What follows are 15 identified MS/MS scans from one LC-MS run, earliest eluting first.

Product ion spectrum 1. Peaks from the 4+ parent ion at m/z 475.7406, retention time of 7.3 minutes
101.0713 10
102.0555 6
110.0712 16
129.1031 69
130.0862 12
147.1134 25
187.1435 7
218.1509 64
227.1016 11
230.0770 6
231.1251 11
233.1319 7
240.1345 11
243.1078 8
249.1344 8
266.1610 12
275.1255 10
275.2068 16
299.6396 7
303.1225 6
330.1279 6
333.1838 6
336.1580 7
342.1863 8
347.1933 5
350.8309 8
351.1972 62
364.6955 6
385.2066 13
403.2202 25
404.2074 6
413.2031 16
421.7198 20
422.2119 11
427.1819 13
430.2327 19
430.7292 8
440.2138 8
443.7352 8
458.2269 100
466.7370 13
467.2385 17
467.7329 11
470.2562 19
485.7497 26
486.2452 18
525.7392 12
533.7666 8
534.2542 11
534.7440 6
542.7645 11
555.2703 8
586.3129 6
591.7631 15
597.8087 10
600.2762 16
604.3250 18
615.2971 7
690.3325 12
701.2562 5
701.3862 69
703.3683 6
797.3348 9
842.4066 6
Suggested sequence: KHHPDLNQNDPEAEKK, probability 0.99
Observed mass: 1898.933 Da
Stretches of unproven order: K1-H2, P4-D5, E12-E14
What each peak is:
- EAEK internal, 458.2269
- y1-H2O, 129.1031
- y6, 701.3862
- y6^2+, 351.1972
- b8^2+, 485.7497
- y1, 147.1134
- b3, 403.2202
- b7^2+, 421.7198
- y5, 604.3250
- y2, 275.2068
- b7-NH3^2+, 413.2031
- Imm-H, 110.0712
- b10^2+, 600.2762
- b10-NH3^2+, 591.7631
- b3-H2O, 385.2066
- PEAE internal, 427.1819
- y1-NH3, 130.0862
- b2, 266.1610
- b9-NH3^2+, 534.2542
- PE internal, 227.1016
- b9^2+, 542.7645
- Imm-Q, 101.0713
- HH internal, 275.1255
- NQ internal, 243.1078
- y6-H2O^2+, 342.1863
- PDLN internal, 440.2138
- b9-H2O^2+, 533.7666
- b2-NH3, 249.1344
- b5-NH3^2+, 299.6396
- b5, 615.2971
- Imm-E, 102.0555
- y5-H2O, 586.3129
- EAE internal, 330.1279
- ND internal, 230.0770
- b6^2+, 364.6955

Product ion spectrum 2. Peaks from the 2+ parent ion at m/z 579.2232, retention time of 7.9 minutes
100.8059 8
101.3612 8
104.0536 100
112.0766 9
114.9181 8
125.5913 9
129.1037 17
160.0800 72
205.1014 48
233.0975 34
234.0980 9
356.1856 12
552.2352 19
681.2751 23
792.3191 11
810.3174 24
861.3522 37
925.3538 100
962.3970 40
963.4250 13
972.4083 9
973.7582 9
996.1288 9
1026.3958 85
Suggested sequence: MTDEEM(ox)EEK, probability 0.99
Observed mass: 1156.432 Da
Stretches of unproven order: M6-K9
What each peak is:
- Imm-M, 104.0536
- y7, 925.3538
- y8, 1026.3958
- a2, 205.1014
- y8-CH4SO, 962.3970
- y7-CH4SO, 861.3522
- b2, 233.0975
- y6, 810.3174
- y5, 681.2751
- y4, 552.2352
- y1-H2O, 129.1037
- y6-H2O, 792.3191
- b2 isotope, 234.0980

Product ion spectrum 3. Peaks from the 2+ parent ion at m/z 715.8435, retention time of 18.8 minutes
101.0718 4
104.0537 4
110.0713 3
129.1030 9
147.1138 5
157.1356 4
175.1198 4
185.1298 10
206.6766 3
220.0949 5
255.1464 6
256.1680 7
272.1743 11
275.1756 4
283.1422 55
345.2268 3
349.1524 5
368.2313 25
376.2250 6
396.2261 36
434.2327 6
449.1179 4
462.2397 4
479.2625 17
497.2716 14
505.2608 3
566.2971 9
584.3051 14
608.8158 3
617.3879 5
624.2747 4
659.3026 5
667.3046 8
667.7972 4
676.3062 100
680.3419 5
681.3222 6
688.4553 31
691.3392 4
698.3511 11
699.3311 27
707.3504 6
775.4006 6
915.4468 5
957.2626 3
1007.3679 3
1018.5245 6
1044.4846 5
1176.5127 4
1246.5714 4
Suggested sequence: LAAMESHWETQK, probability 0.90
Observed mass: 1429.672 Da
Stretches of unproven order: S6-H7
What each peak is:
- b2, 185.1298
- y1-H2O, 129.1030
- b3, 256.1680
- y3, 376.2250
- y7, 915.4468
- y8, 1044.4846
- y11^2+, 659.3026
- y1, 147.1138
- a2, 157.1356
- y10, 1246.5714
- Imm-M, 104.0537
- y5, 691.3392
- y2, 275.1756
- Imm-Q, 101.0718
- y4, 505.2608
- Imm-H, 110.0713

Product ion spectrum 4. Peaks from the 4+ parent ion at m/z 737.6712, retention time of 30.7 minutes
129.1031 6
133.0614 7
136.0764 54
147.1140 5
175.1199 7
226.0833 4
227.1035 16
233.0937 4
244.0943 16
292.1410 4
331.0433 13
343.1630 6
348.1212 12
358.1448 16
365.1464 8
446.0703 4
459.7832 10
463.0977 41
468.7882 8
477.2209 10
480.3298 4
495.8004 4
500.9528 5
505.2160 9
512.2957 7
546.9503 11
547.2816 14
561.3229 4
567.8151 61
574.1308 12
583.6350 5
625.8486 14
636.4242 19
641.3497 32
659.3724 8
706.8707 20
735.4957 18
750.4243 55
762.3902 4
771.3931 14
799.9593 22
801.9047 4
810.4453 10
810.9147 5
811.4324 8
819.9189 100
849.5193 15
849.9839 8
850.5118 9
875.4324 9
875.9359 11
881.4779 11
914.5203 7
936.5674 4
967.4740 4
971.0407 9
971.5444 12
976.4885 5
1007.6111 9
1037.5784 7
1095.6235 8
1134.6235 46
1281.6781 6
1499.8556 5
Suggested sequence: RPLIGVVNSANEVVPGHIHLNTIAEAVK, probability 0.90
Observed mass: 2946.656 Da
Stretches of unproven order: R1-I4, G5-V6, N8-S9, P15-I18, H19-V27
What each peak is:
- y14^2+, 750.4243
- y15^2+, 799.9593
- b6, 636.4242
- b7, 735.4957
- b12^2+, 625.8486
- y18^2+ isotope, 971.5444
- b9-H2O^2+, 459.7832
- y18^2+, 971.0407
- b10, 1007.6111
- y10, 1095.6235
- b9^2+, 468.7882
- b3-H2O^2+, 175.1199
- NEV internal, 343.1630
- y1-H2O, 129.1031
- y14, 1499.8556
- y1, 147.1140
- b9, 936.5674
- PGH internal, 292.1410
- b10-NH3^2+, 495.8004
- b11^2+, 561.3229
- b4, 480.3298

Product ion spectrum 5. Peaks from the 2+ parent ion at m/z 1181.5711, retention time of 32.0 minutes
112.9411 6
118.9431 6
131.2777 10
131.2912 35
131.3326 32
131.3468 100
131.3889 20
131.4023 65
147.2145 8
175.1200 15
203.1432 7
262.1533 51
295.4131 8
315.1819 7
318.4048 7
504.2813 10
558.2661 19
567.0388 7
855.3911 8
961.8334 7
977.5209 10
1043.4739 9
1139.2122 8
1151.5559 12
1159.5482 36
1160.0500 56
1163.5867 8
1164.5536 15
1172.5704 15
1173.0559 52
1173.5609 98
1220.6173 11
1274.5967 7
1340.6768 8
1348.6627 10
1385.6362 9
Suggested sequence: TGRNEWANNVGGETMAAVIESR, probability 0.90
Observed mass: 2361.128 Da
Stretches of unproven order: T1-R3, N4-E5, W6-N9, G12-E13, T14-V18, I19-E20
What each peak is:
- precursor-NH3^2+ isotope, 1173.5609
- precursor-NH3^2+, 1173.0559
- y2, 262.1533
- b5, 558.2661
- precursor-H2O^2+, 1172.5704
- y1, 175.1200
- y12, 1220.6173
- y4, 504.2813
- y9, 977.5209
- b13, 1385.6362
- b9, 1043.4739
- y11, 1163.5867
- b3, 315.1819

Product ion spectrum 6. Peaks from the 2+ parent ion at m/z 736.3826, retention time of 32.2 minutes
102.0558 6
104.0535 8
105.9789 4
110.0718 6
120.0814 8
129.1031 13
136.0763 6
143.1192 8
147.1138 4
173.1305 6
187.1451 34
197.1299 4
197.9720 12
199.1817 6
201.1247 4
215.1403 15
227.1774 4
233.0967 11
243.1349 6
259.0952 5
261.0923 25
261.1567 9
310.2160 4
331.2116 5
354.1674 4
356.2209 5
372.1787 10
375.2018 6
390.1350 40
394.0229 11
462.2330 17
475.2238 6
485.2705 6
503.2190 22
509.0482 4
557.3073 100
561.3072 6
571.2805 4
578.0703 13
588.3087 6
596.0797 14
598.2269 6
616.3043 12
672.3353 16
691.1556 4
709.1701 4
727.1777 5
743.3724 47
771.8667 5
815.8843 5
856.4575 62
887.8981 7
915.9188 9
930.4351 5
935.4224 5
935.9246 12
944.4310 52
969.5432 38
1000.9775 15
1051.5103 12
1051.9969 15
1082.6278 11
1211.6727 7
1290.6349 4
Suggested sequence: MEELLIADPEVGR, probability 0.99
Observed mass: 1470.751 Da
Stretches of unproven order: M1-E2, P9-E10, V11-R13
What each peak is:
- y5, 557.3073
- y8, 856.4575
- y7, 743.3724
- b3, 390.1350
- y9, 969.5432
- b2, 261.0923
- b4, 503.2190
- y6, 672.3353
- EL-CO internal, 215.1403
- b5, 616.3043
- a2, 233.0967
- y10, 1082.6278
- EEL internal, 372.1787
- Imm-M, 104.0535
- y11, 1211.6727
- EL internal, 243.1349
- LL-CO internal, 199.1817
- a4, 475.2238
- y9^2+, 485.2705
- Imm-E, 102.0558
- a5, 588.3087
- EE internal, 259.0952
- ELL internal, 356.2209
- y3, 331.2116
- EEL-H2O internal, 354.1674
- LL internal, 227.1774

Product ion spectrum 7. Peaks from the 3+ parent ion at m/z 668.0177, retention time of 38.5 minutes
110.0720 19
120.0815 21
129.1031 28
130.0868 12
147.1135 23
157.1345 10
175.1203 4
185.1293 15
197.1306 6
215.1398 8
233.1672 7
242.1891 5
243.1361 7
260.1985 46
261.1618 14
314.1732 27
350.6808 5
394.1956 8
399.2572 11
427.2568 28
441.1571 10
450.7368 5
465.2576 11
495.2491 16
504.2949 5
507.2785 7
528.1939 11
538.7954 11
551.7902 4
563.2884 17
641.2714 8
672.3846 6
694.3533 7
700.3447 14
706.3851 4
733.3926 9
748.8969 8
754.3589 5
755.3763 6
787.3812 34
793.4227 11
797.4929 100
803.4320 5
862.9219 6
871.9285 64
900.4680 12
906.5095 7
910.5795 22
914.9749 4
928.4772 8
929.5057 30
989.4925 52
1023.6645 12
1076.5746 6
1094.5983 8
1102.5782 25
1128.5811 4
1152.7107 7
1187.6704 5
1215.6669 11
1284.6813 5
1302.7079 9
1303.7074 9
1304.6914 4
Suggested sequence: FSIRPAMADLLSHGMDLK, probability 0.99
Observed mass: 2001.031 Da
Stretches of unproven order: F1-R4, P5-A6, M15-D16
What each peak is:
- b16^2+, 871.9285
- b9, 989.4925
- y2, 260.1985
- y7, 787.3812
- y1-H2O, 129.1031
- b10, 1102.5782
- y1, 147.1135
- Imm-F, 120.0815
- Imm-H, 110.0720
- y5, 563.2884
- b9^2+, 495.2491
- y6, 700.3447
- y8, 900.4680
- y1-NH3, 130.0868
- b11, 1215.6669
- HGMD internal, 441.1571
- b12 isotope, 1303.7074
- b12, 1302.7079
- b17^2+, 928.4772
- y7^2+, 394.1956
- b14^2+, 748.8969
- y9^2+, 507.2785
- b16-H2O^2+, 862.9219
- b6, 672.3846
- y8^2+, 450.7368
- b4, 504.2949
- b12-H2O, 1284.6813
- y2-H2O, 242.1891
- b7, 803.4320
- a11, 1187.6704
- y6^2+, 350.6808
- y10, 1128.5811
- b10^2+, 551.7902
Likely interfering peptide: ALEIIPVEVVVR, 2+, precursor 668.92. Ions: y1 175.1203, b2 185.1293, b3 314.1732, b4 427.2568, y7 797.4929, y8 910.5795, y9 1023.6645, y10 1152.7107

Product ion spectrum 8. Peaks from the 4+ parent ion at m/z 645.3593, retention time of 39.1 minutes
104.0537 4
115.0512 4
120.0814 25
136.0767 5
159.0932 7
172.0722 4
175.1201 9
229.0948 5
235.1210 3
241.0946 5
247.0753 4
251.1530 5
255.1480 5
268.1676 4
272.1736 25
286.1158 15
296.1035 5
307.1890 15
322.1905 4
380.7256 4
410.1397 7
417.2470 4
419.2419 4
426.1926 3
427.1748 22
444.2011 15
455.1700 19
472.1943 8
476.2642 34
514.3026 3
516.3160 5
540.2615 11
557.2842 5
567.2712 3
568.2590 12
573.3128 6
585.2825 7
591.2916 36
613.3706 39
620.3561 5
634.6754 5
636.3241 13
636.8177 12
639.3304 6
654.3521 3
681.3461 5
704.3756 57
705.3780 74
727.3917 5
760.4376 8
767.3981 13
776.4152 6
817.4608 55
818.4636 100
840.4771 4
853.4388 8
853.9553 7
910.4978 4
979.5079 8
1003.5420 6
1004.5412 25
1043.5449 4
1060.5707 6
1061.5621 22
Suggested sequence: LHAVQAFPDPHAPGLPGLFPVLER, probability 0.90
Observed mass: 2577.408 Da
Stretches of unproven order: L1-H2, V4-A6, F7-D9, P10-L15, P16-G17, L22-E23
What each peak is:
- y5, 613.3706
- Imm-F, 120.0814
- y5^2+, 307.1890
- b15-H2O^2+, 767.3981
- y1, 175.1201
- b9, 979.5079
- b17^2+, 853.4388
- y6, 760.4376
- b15^2+, 776.4152
- b2, 251.1530
- y4, 516.3160
- b6, 620.3561
- y3, 417.2470
- b3, 322.1905
- y6^2+, 380.7256
- y9^2+, 514.3026
Likely interfering peptide: GGNGWLLDGFPR, 2+, precursor 644.83. Ions: b2 115.0512, b3 229.0948, y2 272.1736, b4 286.1158, y3 419.2419, b5 472.1943, y4 476.2642, b6 585.2825, y5 591.2916, y6 704.3756, y7 817.4608, y8 1003.5420, y9 1060.5707

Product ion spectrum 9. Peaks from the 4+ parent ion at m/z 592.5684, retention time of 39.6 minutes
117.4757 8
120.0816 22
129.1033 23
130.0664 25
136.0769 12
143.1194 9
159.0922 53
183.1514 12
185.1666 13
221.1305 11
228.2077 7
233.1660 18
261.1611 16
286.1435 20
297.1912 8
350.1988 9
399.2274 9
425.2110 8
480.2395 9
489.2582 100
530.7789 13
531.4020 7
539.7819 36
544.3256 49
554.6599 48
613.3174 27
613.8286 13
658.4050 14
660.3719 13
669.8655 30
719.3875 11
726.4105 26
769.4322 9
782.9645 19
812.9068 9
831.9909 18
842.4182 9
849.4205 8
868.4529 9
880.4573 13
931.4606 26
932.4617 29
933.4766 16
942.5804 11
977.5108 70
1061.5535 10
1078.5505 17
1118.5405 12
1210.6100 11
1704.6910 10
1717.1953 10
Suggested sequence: QKTSWIDAVLFTPGYLREDK, probability 0.90
Observed mass: 2366.244 Da
Stretches of unproven order: Q1-A8, G14-Y15, L16-K20
What each peak is:
- y8^2+, 489.2582
- y8, 977.5108
- Imm-W, 159.0922
- y9^2+, 539.7819
- y11^2+, 669.8655
- y10^2+, 613.3174
- y1-H2O, 129.1033
- Imm-F, 120.0816
- DAV internal, 286.1435
- LF-CO internal, 233.1660
- y9, 1078.5505
- LF internal, 261.1611
- y5, 660.3719
- y9-H2O^2+, 530.7789
- y7, 880.4573
- Imm-Y, 136.0769
- y12^2+, 719.3875
- IDAV internal, 399.2274

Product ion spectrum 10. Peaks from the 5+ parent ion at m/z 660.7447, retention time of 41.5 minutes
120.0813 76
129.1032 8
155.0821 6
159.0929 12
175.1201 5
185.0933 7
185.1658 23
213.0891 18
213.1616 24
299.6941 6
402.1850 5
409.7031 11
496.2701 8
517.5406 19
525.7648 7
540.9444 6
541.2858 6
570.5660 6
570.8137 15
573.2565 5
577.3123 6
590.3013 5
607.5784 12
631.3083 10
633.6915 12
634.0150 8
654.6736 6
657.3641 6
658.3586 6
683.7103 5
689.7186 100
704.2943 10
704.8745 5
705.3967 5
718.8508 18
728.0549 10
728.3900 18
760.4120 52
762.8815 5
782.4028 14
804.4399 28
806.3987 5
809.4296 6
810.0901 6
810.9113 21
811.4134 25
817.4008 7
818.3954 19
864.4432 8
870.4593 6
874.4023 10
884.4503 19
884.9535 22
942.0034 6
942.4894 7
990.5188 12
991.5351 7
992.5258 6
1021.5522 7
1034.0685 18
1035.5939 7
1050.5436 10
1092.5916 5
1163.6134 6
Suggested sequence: IQESDMVAFPDPATFQLVAWRPSDRPVAR, probability 0.90
Observed mass: 3298.687 Da
Stretches of unproven order: I1-D5, V7-A8, T14-L17, V18-D24, R25-A28
What each peak is:
- y18^3+, 689.7186
- Imm-F, 120.0813
- y20^3+, 760.4120
- y19^3+ isotope, 728.3900
- y18^2+, 1034.0685
- y16^3+, 633.6915
- Imm-W, 159.0929
- y19^3+, 728.0549
- b8, 874.4023
- b6, 704.2943
- y9-H2O, 1035.5939
- y17^3+, 657.3641
- y21^3+, 809.4296
- PATFQL internal, 658.3586
- y5^2+, 299.6941
- b5, 573.2565
- y12^2+, 705.3967
- y1, 175.1201

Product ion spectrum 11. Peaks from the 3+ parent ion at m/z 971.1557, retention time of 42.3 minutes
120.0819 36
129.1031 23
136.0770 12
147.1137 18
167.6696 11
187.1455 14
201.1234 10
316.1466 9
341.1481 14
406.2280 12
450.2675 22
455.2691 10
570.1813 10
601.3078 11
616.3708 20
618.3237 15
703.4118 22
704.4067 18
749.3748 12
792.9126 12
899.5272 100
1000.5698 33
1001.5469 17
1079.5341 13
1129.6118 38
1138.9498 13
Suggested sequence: VINQYMSTMNGPADFLETPVSPITGTK, probability 0.90
Observed mass: 2910.445 Da
Stretches of unproven order: V1-Q4, S7-L16, P19-V20, P22-I23, T24-T26
What each peak is:
- y9, 899.5272
- y11, 1129.6118
- Imm-F, 120.0819
- y10, 1000.5698
- y1-H2O, 129.1031
- y9^2+, 450.2675
- y7, 703.4118
- y6, 616.3708
- y1, 147.1137
- b5, 618.3237
- GPAD internal, 341.1481
- b6, 749.3748
- Imm-Y, 136.0770
- y4, 406.2280
- b5-NH3, 601.3078
- b4, 455.2691

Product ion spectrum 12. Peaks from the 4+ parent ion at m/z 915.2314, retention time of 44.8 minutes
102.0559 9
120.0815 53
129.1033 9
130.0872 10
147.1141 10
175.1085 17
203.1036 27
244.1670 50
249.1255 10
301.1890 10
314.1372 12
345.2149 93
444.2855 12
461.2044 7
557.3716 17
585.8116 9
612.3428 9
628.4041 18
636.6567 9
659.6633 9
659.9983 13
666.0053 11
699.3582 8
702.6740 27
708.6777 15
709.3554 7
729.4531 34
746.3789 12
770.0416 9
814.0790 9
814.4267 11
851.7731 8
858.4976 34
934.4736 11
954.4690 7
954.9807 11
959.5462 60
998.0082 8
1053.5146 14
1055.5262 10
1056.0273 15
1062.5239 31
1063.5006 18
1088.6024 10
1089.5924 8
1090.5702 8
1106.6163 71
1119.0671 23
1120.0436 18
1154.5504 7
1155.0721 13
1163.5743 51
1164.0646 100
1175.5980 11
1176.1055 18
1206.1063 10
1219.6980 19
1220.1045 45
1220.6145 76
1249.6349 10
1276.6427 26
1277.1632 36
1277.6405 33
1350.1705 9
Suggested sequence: TTPEGSIKPFEGKPEPGDLESELLFTETALVTPK, probability 0.90
Observed mass: 3656.896 Da
Stretches of unproven order: P3-K8, P9-E20, S21-E22
What each peak is:
- y3, 345.2149
- b23^2+ isotope, 1220.6145
- y10, 1106.6163
- y9, 959.5462
- Imm-F, 120.0815
- b22^2+, 1163.5743
- y2, 244.1670
- b23^2+, 1220.1045
- y8, 858.4976
- y7, 729.4531
- b2, 203.1036
- b24^2+, 1276.6427
- y11, 1219.6980
- y6, 628.4041
- a2, 175.1085
- y5, 557.3716
- b20^2+ isotope, 1056.0273
- y4, 444.2855
- b8, 814.4267
- y10-H2O, 1088.6024
- y1-NH3, 130.0872
- FT internal, 249.1255
- b20^2+, 1055.5262
- y1, 147.1141
- y1-H2O, 129.1033
- b25^2+, 1350.1705
- Imm-E, 102.0559
- PEGSIK internal, 612.3428
- y10-NH3, 1089.5924
- b22-H2O^2+, 1154.5504

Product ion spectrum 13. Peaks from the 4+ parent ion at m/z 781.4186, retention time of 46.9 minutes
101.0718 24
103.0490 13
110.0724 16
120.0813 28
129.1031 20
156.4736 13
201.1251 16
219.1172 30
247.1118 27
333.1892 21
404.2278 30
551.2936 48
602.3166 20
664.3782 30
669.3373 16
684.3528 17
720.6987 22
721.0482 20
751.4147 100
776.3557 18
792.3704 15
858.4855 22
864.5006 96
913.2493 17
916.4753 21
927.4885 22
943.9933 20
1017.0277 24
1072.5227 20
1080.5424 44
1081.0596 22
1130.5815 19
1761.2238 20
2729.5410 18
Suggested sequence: M(ox)VELLKQPQYKPM(ox)NVAEQVISLFAGTR, probability 0.90
Observed mass: 3121.645 Da
Stretches of unproven order: M1-V2, E3-L5, K6-Q7, P8-V15, A16-Q18, G25-R27
What each peak is:
- y7, 751.4147
- y8, 864.5006
- y5, 551.2936
- b18^2+, 1080.5424
- a2, 219.1172
- y6, 664.3782
- y4, 404.2278
- Imm-F, 120.0813
- b2, 247.1118
- Imm-Q, 101.0718
- b7, 858.4855
- b18^3+, 720.6987
- y3, 333.1892
- b15^2+, 916.4753
- b5, 602.3166
- IS internal, 201.1251

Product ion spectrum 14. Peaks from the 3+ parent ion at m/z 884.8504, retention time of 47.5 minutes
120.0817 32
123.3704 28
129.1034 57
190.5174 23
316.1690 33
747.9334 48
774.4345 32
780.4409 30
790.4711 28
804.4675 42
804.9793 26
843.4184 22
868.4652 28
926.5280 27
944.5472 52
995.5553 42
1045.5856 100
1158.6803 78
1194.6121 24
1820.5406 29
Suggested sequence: VRPQDIASKPFAALLTGLVLSEQAK, probability 0.90
Observed mass: 2651.529 Da
Stretches of unproven order: V1-A7, S8-K9, P10-L14, G17-L18, V19-K25
What each peak is:
- y10, 1045.5856
- y11, 1158.6803
- y1-H2O, 129.1034
- y9, 944.5472
- b14^2+, 747.9334
- b15^2+, 804.4675
- b9, 995.5553
- PFA internal, 316.1690
- y7, 774.4345
- Imm-F, 120.0817
- b7, 780.4409
- y9-H2O, 926.5280

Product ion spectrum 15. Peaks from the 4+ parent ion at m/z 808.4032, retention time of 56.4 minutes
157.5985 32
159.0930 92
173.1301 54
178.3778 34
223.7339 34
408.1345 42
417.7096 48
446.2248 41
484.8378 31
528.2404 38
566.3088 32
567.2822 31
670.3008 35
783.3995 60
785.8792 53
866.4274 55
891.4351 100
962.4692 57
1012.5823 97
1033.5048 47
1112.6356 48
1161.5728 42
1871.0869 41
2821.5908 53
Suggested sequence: TPDDVAALTWDSANLMLAALQAAGPM(ox)SGDLAK, probability 0.90
Observed mass: 3229.584 Da
Stretches of unproven order: T1-V5, T9-L20, P25-K32
What each peak is:
- y9, 891.4351
- Imm-W, 159.0930
- b8, 783.3995
- y10, 962.4692
- b9-H2O, 866.4274
- y8^2+, 417.7096
- y11, 1033.5048
- y12, 1161.5728
- y9^2+, 446.2248
- b5, 528.2404
- b7, 670.3008

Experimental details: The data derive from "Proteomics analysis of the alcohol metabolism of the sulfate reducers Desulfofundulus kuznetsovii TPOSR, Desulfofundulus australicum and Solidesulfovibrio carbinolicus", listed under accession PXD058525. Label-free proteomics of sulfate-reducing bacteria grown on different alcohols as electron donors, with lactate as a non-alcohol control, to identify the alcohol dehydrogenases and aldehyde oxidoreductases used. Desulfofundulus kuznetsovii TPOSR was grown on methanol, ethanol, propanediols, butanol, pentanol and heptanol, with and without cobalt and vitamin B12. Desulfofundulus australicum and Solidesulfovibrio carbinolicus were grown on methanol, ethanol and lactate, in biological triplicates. Experimental condition: material: cells; genotype: wild type; treatment: electron donor: methanol; dose: 20 mM; medium: sulfate basal medium with cobalt and vitamin B12; time: mid-exponential phase. Peptides were generated by digestion with trypsin. Acquired on Orbitrap Exploris 480 with HCD.